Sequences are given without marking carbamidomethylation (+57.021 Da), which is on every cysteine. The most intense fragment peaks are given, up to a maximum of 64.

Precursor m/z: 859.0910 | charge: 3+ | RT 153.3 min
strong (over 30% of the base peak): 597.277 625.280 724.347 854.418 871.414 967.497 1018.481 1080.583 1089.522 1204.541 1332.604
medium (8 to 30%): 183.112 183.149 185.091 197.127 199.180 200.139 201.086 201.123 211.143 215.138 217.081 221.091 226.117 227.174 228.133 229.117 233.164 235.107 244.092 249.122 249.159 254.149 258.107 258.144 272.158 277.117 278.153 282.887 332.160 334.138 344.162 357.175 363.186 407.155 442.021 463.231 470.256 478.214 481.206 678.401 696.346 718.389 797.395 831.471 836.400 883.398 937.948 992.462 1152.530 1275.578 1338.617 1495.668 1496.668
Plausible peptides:
* GMATHVVTGILYGADAFFVFDSEK, 0.99
Modifications: none; Calculated mass: 2574.2465 Da; Share of listed intensity explained: 68%; Bond coverage: 16 of 23; From protein: B30.2/SPRY domain-containing protein (LOC115570627, A0A671Y2X0); Organism: Sparus aurata; Measured neutral mass: 2574.251 Da
Peak identities:
  183.112 int. VT-18
  199.180 int. IL-28
  201.123 int. VT
  217.081 int. SE
  221.091 int. YG
  227.174 int. IL
  244.092 int. GAD
  254.149 int. TGI-18
  258.107 int. ADA
  258.144 y2-18
  272.158 int. TGI
  334.138 int. DAF
  363.186 y3
  407.155 int. YGAD
  478.214 y4
  481.206 int. DAFF
  597.277 b6
  625.280 y5
  696.346 b7
  724.347 y6
  797.395 b8
  836.400 b9-18
  854.418 b9
  871.414 y7
  967.497 b10
  1018.481 y8
  1080.583 b11
  1089.522 y9
  1204.541 y10
  1275.578 y11
  1332.604 y12
  1495.668 y13
  1496.668 y13 isotope

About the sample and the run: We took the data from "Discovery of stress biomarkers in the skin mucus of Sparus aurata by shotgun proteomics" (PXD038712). This one is from Sparus aurata. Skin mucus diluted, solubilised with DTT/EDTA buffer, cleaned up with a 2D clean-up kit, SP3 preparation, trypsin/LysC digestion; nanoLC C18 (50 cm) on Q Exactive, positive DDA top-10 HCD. Sample details: material: skin mucus; treatment: hypoxia. Proteins were proteolysed with trypsin. Source instrument: Q Exactive.